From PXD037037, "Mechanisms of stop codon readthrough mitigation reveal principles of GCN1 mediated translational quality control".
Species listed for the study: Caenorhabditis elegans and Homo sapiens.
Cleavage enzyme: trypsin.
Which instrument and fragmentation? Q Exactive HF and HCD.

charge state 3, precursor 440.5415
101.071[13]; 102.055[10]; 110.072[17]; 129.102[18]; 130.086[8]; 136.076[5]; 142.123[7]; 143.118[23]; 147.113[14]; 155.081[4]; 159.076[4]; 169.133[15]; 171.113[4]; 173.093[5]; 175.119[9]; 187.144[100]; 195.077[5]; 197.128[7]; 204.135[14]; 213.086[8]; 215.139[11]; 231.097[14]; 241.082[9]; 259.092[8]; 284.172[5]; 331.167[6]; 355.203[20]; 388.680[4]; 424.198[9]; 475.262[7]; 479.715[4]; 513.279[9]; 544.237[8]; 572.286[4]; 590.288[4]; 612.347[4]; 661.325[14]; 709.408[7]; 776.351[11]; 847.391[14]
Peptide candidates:
- TIEEADADRDGK	very high, 99%
Formula: C52H86N16O24
Mass error: +2.0 ppm
Explained intensity: 64%
Bonds covered: 8 of 11
Residues whose order the peaks leave open: T1-I2, R9-D10
Peak assignments: {"imm E": 102.055, "y1-H2O": 129.102, "y1-NH3": 130.086, "y1": 147.113, "a2": 187.144, "b2-H2O": 197.128, "y2": 204.135, "b2": 215.139, "internal EE-CO": 231.097, "internal EE-H2O": 241.082, "internal EE": 259.092, "y6^2": 331.167, "y7^2": 388.680, "y8^2": 424.198, "y4": 475.262, "y9-H2O^2": 479.715, "y10-H2O^2": 544.237, "y5": 590.288, "y6": 661.325, "y7": 776.351, "y8": 847.391}